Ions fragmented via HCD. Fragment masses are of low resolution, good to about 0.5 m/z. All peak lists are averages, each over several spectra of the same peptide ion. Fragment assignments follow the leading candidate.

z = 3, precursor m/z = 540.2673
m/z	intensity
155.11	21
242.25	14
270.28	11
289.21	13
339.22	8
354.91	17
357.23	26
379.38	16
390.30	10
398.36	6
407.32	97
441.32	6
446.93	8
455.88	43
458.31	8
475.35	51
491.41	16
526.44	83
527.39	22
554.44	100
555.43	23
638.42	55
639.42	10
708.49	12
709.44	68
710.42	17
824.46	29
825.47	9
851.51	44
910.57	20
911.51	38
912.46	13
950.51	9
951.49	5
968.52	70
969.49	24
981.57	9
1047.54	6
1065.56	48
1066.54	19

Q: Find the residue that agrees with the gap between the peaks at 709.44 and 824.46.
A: For a gap of 115.02, the match is aspartate (D), with residue mass 115.03.

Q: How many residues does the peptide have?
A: Residues: 13.

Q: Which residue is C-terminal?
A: Residue: arginine (R).

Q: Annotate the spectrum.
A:
- b4, 554.44
- b3, 407.32
- a4, 526.44
- y8, 968.52
- y5, 709.44
- y4, 638.42
- y3, 475.35
- y9, 1065.56
- b8++, 455.88
- y7, 911.51
- y6, 824.46
- y8 M+1, 969.49
- b4 M+1, 555.43
- b8, 910.57
- y9 M+1, 1066.54
- y5 M+1, 710.42
- b6++, 354.91
- b9++, 491.41
- a3, 379.38
- a2, 242.25
- y2, 289.21
- y7 M+1, 912.46
- b6, 708.49
- b2, 270.28
- y4 M+1, 639.42
- b3-NH3, 390.30
- b9, 981.57
- y6 M+1, 825.47
- y8-H2O, 950.51
- b8-H2O++, 446.93
- y3-NH3, 458.31
- b7++, 398.36
- y9-H2O, 1047.54

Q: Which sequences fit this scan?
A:
- RLHFPGSDAYWNR (prob. 99%)

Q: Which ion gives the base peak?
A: At m/z 554.44: b4, corresponding to the first 4 residues (RLHF), charge 1+.

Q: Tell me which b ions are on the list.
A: b2, b3, b4, b6, b7, b8 and b9.

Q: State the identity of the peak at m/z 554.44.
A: m/z 554.44 is identified as b4, representing the first 4 residues (RLHF), charge 1+.

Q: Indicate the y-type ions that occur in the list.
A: y2, y3, y4, y5, y6, y7, y8 and y9.